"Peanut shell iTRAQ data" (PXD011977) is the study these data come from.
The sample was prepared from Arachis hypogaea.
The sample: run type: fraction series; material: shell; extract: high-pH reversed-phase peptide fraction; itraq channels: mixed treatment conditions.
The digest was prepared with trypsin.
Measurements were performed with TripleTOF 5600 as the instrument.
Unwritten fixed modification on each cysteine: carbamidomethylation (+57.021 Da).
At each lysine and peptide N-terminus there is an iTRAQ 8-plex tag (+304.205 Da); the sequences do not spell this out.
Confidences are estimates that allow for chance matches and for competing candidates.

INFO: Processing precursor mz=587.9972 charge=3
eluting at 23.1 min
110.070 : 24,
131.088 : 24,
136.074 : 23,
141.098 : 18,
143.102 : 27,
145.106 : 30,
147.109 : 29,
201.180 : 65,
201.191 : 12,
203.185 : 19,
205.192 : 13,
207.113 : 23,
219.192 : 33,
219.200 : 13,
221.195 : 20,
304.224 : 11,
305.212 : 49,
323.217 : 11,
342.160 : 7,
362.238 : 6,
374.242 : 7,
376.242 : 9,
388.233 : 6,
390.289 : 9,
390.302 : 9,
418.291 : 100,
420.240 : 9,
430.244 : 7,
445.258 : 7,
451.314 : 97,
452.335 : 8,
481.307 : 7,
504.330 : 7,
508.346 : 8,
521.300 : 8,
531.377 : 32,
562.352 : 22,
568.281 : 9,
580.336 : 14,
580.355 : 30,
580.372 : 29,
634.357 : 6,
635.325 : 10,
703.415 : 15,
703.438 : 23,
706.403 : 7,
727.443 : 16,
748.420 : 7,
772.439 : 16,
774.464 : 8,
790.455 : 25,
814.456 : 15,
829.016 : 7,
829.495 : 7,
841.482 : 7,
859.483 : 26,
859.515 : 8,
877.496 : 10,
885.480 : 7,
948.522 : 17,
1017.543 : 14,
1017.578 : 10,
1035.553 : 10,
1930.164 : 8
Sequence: LLGDSSASFEK (0.99)
Calculated mass: 1760.9770 Da
Share of listed intensity explained: 40%
Bond coverage: 8 of 10
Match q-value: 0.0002
Ion assignments:
- 451.31: y1
- 580.36: y2
- 814.46: y4
- 418.29: b1
- 531.38: b2
- 790.46: b5
- 877.50: b6
- 948.52: b7
- 1035.55: b8
- 562.35: y2-18
- 772.44: b5-18
- 859.48: b6-18
- 1017.54: b8-18
- 390.30: a1
- 305.21: tag ion